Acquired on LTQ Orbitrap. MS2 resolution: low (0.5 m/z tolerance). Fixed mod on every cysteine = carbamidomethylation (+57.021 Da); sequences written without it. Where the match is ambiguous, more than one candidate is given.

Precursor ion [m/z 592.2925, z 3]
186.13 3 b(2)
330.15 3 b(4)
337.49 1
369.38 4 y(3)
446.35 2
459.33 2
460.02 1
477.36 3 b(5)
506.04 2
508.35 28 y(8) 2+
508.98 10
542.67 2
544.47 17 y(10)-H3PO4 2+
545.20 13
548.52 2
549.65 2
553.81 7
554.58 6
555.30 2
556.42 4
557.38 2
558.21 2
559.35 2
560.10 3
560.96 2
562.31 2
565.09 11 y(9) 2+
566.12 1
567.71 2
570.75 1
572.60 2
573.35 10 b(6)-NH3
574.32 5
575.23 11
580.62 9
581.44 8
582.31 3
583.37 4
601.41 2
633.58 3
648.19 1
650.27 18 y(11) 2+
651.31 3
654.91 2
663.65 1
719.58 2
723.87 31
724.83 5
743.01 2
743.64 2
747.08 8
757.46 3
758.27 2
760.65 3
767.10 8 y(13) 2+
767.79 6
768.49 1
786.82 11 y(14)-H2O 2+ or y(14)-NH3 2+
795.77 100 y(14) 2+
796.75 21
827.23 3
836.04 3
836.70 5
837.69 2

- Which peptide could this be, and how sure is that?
  * NAGSFIGIPREPS(+79.97)PPR	0.99

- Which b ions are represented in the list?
  b2, b4 and b5.